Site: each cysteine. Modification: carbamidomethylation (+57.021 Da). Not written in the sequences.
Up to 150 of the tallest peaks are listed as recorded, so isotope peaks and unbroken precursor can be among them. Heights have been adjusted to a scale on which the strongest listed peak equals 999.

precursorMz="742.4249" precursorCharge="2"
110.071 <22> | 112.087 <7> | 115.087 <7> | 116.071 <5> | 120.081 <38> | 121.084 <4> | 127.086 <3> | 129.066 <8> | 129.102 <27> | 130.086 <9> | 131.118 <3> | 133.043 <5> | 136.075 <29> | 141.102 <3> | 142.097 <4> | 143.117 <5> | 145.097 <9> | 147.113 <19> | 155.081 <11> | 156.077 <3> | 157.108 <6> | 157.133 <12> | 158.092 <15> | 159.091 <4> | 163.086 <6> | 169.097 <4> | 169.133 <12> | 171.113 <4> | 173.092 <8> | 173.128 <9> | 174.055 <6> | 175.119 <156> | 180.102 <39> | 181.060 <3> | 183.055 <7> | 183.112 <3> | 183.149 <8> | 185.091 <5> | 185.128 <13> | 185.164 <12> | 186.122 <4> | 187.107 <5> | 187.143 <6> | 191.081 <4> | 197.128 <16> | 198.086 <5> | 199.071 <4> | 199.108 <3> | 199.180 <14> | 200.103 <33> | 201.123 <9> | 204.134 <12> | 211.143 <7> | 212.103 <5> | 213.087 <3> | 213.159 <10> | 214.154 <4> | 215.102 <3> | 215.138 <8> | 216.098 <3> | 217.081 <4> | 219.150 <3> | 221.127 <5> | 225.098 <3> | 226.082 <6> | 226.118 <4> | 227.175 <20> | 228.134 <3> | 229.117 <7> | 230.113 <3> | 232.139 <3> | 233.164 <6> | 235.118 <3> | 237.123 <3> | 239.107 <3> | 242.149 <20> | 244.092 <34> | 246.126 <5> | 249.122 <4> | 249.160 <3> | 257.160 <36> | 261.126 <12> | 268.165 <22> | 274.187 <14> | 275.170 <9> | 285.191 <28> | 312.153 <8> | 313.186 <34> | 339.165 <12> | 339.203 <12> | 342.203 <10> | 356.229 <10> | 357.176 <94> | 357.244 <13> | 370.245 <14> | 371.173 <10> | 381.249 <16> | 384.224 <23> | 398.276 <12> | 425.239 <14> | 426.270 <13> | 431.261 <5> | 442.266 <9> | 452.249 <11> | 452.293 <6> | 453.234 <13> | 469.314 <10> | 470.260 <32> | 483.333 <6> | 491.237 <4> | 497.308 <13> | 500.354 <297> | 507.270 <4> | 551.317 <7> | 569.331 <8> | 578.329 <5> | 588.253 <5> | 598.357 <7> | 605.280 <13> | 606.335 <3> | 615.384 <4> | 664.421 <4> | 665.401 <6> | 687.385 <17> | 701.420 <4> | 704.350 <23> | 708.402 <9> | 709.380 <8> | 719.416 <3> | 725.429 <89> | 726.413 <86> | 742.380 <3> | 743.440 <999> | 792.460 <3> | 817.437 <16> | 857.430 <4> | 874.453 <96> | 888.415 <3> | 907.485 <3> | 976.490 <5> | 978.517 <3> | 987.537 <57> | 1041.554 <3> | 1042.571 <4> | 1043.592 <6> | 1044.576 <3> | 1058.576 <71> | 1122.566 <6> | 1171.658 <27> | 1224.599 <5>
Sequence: AGALLALGLVNCGVR
Confidence: 0.99
Also possible: none found
PTMs: only the fixed ones | Calculated monoisotopic mass: 1482.8341 Da | Mass error: +0.8 ppm | Share of listed intensity explained: 23% | Bond coverage: 12 of 14 | Measured neutral mass: 1482.835 Da
Fragment assignments:
immonium R-NH3 112.087
b2 129.066
immonium C(cam) 133.043
y1-H2O 157.108
y1-NH3 158.092
y1 175.119
b3 200.103
internal GAL 242.149
y2-NH3 257.160
y2 274.187
a4 285.191
b4 313.186
internal GLVN 384.224
a5 398.276
b5 426.270
a6 469.314
y4 491.237
b6 497.308
y5-NH3 588.253
y5 605.280
y6 704.350
y7 817.437
y8-NH3 857.430
y8 874.453
y9 987.537
y10-NH3 1041.554
y10 1058.576
y11 1171.658

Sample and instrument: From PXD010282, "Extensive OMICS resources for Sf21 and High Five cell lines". Species in the dataset: Spodoptera frugiperda and Trichoplusia ni. Recorded for this sample: strain: Sf21; material: cells; extract: tryptic peptides, high pH reversed-phase prefractionated; method: MaxQuant Andromeda peak list, HCD FTMS. The digesting enzyme was trypsin. These are deconvoluted peaks, so an ion of higher charge, the precursor included, can appear at its 1+ m/z.